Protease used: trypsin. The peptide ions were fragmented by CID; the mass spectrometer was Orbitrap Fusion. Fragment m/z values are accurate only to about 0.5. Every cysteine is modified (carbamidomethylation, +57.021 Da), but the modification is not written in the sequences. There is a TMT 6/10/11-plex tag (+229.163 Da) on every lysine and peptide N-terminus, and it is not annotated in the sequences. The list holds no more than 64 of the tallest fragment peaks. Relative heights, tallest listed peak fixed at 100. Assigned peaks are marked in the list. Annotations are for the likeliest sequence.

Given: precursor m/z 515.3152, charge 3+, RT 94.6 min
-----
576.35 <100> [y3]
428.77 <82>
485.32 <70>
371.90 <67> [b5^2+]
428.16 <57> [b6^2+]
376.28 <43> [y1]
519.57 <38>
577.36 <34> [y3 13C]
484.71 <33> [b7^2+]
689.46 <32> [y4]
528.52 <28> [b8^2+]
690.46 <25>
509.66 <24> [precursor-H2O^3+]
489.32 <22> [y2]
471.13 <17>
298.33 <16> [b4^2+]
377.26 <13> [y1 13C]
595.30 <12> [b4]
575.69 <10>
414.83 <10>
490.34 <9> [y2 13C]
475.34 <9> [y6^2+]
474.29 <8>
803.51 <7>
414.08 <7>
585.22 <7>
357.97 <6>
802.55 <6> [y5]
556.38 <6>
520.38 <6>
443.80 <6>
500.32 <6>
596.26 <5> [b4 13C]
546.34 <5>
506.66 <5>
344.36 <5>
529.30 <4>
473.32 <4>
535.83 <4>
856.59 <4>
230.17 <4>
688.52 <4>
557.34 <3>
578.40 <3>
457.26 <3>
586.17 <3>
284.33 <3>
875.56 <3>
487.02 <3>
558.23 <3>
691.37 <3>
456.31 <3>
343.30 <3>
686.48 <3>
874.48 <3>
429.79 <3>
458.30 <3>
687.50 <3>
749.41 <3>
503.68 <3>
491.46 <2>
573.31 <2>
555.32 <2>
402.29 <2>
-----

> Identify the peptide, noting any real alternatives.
{"NGGHFLISIK": "almost certain"}

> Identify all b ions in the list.
b4, b5, b6, b7 and b8.